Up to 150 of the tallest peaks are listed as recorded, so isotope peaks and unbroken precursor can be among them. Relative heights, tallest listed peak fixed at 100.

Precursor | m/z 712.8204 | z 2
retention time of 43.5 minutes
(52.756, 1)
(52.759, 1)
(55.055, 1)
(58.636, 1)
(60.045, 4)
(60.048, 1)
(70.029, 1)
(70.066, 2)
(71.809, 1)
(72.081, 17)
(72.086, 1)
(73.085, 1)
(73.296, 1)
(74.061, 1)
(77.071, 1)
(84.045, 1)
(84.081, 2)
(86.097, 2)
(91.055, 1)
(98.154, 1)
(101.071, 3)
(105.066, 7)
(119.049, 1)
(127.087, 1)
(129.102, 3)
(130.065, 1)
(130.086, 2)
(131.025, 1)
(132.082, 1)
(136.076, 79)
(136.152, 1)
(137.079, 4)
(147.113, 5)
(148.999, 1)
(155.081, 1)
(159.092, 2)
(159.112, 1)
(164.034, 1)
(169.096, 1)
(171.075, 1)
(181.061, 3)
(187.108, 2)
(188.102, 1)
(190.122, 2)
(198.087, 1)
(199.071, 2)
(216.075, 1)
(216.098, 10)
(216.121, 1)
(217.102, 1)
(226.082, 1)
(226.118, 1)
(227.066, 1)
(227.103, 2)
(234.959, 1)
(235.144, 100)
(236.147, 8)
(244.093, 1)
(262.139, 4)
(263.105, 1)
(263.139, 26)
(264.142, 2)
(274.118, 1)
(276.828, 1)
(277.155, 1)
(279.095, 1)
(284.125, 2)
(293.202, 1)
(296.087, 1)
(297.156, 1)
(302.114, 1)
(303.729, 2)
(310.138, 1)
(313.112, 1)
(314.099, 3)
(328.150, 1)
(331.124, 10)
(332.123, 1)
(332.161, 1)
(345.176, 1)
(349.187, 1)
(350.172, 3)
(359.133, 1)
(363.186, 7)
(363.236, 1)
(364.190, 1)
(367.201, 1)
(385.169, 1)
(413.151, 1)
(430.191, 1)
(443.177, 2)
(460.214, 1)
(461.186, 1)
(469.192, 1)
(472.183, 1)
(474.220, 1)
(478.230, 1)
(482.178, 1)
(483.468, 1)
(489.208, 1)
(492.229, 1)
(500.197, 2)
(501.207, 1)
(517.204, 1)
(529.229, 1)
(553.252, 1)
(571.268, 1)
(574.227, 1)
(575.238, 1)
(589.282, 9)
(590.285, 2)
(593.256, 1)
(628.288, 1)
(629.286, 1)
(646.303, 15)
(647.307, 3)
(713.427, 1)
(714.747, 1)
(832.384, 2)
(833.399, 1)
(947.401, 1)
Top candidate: YVSQDWGPETDK
Estimated probability: 0.99
Molecular formula: C63H89N15O23; Error: +0.5 ppm; Cleavages seen: 10 of 11; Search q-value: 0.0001; Protein: Ribonucleoside-diphosphate reductase (FTRO_0060910, A0A3F3H4H7); Protein positions: 533-544; Organism: Fructobacillus tropaeoli; Residues the ladder does not order: Y1-V2
Fragment assignments: imm(S) 60.045, imm(P) 70.066, imm(V) 72.081, imm(V) iso1 73.085, imm(T) 74.061, imm(E-H2O) 84.045, imm(K-NH3) 84.081, imm(Q) 101.071, int. GP-CO 127.087, y1-H2O 129.102, y1-NH3 130.086, imm(Y) 136.076, imm(Y) iso1 137.079, y1 147.113, int. GP 155.081, imm(W) 159.092, int. VS-CO 159.112, int. VS-H2O 169.096, int. VS 187.108, int. SQ-CO 188.102, int. SQ-H2O 198.087, int. SQ 216.098, int. SQ iso1 217.102, int. PE 227.103, a2 235.144, a2 iso1 236.147, int. QD 244.093, y2 262.139, b2 263.139, b2 iso1 264.142, int. DW-CO 274.118, int. GPE 284.125, int. DW 302.114, int. PET-H2O 310.138, int. SQD-H2O 313.112, int. PET 328.150, int. SQD 331.124, b3-H2O 332.161, y3-H2O 345.176, b3 350.172, int. DWG 359.133, y3 363.186, y3 iso1 364.190, int. GPET 385.169, int. VSQD 430.191, int. PETD 443.177, b4-H2O 460.214, y4-H2O 474.220, b4 478.230, y4 492.229, int. SQDW 517.204, y9-H2O 2+ 529.229, y5-H2O 571.268, y5 589.282, y5 iso1 590.285, b5 593.256, y6-H2O 628.288, y6-H2O iso1 629.286, y6 646.303, y6 iso1 647.307, y7 832.384, y8 947.401

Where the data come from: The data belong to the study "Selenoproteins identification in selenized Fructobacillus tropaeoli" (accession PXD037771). Organism of origin: Fructobacillus tropaeoli. Sample conditions: strain: CRL 2034; material: cell-free extract; medium: MRSf; time: 24 h growth; extract: size-exclusion chromatography selenium peak fraction, trypsin digest. The proteins had been digested by trypsin. Which instrument and fragmentation? Q Exactive HF and HCD.